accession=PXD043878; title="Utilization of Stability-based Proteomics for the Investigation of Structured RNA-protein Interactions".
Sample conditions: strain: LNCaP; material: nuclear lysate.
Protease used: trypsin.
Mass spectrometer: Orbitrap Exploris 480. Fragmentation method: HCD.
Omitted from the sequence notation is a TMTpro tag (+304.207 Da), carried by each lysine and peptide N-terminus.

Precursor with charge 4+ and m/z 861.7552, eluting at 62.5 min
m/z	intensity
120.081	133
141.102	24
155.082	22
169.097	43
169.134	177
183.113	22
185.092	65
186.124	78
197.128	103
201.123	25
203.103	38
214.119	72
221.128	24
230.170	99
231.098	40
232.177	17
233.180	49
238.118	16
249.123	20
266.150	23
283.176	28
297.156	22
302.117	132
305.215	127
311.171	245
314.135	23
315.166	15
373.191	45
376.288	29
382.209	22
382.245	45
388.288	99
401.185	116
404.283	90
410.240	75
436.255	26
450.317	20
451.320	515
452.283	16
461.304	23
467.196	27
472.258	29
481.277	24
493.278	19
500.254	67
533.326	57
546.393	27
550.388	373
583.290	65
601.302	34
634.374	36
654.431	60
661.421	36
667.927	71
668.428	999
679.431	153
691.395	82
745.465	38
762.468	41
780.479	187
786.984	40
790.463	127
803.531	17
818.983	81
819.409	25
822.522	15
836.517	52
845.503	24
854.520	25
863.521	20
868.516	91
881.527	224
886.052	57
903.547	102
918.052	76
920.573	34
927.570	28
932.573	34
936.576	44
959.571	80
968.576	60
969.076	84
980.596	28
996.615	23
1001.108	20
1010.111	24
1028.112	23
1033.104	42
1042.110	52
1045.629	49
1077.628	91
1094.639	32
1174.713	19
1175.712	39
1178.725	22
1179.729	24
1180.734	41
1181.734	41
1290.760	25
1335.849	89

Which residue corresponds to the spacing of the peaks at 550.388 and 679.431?
The gap is 129.043, which matches glutamate (E), residue mass 129.043.

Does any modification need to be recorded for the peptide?
Yes, this peptide carries oxidation on M10.

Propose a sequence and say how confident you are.
VETGVLKPGM(ox)VVTFAPVNVTTEVK (firm, 99%)

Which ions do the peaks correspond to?
451.320  y1 +K
550.388  y2 +V
679.431  y3 +E
780.479  y4 +T
881.527  y5 +T
980.596  y6 +V
1094.639  y7 +N
1290.760  y9 +PV
404.283  b1 +V
533.326  b2 +E
634.374  b3 +T
691.395  b4 +G
790.463  b5 +V
903.547  b6 +L
1335.849  b7 +K
668.428  b7^2
745.465  b9^2 +PG
818.983  b10^2 +M(ox)
868.516  b11^2 +V
918.052  b12^2 +V
968.576  b13^2 +T
1042.110  b14^2 +F
1077.628  b15^2 +A
661.421  y3-H2O
762.468  y4-H2O
863.521  y5-H2O
959.571  b13-H2O^2
1033.104  b14-H2O^2
376.288  a1
141.102  int AP-CO
155.082  int PG
169.097  int AP
169.134  int PV-CO
183.113  int VT-H2O
185.092  int TT-H2O
186.124  int VN-CO
197.128  int PV
201.123  int VT
203.103  int TT
214.119  int VN
221.128  int TF-CO
231.098  int ET
249.123  int TF
297.156  int NVT-H2O
302.117  int PGM(ox)
311.171  int PVN
315.166  int NVT
382.209  int APVN
401.185  int PGM(ox)V
410.240  int PVNV
500.254  int PGM(ox)VV
546.393  int LK
601.302  int PGM(ox)VVT
120.081  imm(F)
305.215  cleaved tag
969.076  b13^2 13C

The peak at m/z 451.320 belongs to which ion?
m/z 451.320 represents y1, namely the last residue (K), charge 1+.